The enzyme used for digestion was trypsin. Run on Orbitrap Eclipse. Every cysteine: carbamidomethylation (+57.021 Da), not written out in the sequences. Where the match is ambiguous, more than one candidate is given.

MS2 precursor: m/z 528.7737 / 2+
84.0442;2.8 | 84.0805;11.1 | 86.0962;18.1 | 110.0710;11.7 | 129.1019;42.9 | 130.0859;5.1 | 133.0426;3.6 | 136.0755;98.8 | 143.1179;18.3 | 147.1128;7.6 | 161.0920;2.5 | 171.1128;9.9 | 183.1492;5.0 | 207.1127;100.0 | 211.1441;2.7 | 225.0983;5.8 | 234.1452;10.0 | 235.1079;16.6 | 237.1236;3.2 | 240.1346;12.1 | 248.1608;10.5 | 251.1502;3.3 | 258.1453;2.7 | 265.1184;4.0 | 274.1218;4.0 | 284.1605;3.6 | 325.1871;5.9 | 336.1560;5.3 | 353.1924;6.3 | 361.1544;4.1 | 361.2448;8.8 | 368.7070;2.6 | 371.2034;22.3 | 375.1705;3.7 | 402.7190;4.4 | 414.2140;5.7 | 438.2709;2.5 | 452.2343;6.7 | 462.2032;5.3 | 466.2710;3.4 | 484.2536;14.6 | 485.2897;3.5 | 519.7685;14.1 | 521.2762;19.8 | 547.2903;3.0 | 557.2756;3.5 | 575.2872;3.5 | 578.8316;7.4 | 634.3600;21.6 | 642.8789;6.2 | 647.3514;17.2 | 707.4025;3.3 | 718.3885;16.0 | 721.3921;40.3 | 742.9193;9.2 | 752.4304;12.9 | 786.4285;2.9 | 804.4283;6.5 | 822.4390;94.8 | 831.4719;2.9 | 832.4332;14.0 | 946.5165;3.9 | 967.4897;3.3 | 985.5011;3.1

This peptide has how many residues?
Its length is 9 residues.

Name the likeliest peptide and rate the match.
AYTSLCLTK, 99%

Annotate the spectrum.
m/z 84.08: immonium K-NH3
m/z 86.10: immonium L/I
m/z 129.10: y1-H2O
m/z 130.09: y1-NH3
m/z 133.04: immonium C(cam)
m/z 136.08: immonium Y
m/z 147.11: y1
m/z 207.11: a2
m/z 235.11: b2
m/z 237.12: int YT-CO
m/z 248.16: y2
m/z 265.12: int YT
m/z 274.12: int LC
m/z 336.16: b3
m/z 361.15: int SLC
m/z 361.24: y3
m/z 375.17: int CLT
m/z 402.72: y7-H2O^2
m/z 462.20: int TSLC
m/z 484.25: y8-H2O^2
m/z 519.77: precursor-H2O^2
m/z 521.28: y4
m/z 634.36: y5
m/z 721.39: y6
m/z 804.43: y7-H2O
m/z 822.44: y7
m/z 967.49: y8-H2O
m/z 985.50: y8
Likely also present: VAEKPLNLAYIHSK (3+), giving b2 171.11, y2 234.15, y3 371.20, y5 647.35, y6 718.39, b7 752.43, y7 831.47